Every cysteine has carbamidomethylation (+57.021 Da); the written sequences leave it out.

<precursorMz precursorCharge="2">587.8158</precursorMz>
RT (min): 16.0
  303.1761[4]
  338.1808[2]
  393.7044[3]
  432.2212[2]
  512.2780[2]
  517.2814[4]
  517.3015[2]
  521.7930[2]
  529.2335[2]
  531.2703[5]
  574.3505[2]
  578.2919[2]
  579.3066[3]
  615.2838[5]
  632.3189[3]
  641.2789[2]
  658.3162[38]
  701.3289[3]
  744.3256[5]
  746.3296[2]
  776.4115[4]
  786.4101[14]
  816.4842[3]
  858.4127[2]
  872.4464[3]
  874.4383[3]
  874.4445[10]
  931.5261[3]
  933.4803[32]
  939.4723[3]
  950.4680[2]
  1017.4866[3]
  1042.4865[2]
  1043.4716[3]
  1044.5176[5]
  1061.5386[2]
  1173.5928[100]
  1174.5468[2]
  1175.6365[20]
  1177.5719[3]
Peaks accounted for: 658.3162 (y5), 933.4803 (y7), 786.4101 (y6), 531.2703 (y8²⁺), 1044.5176 (y8-NH3), 303.1761 (y2), 872.4464 (b7), 579.3066 (precursor-NH3²⁺), 393.7044 (y6²⁺), 641.2789 (y5-NH3), 1061.5386 (y8), 432.2212 (y3)
Assignment: IQFKPEEQR - almost certain, 99%
Modifications: none | Calculated mass: 1173.6142 Da | Share of listed intensity explained: 36% | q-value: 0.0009 | Neutral mass: 1173.617 Da | Order not fixed by the main ion series: P5-E6, Q8-R9

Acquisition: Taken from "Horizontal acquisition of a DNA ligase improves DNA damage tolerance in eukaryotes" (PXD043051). Species sampled: Adineta vaga. Conditions of this sample: material: whole animal soluble protein extract. Enzymatic digestion was performed using trypsin. Instrument: timsTOF Pro.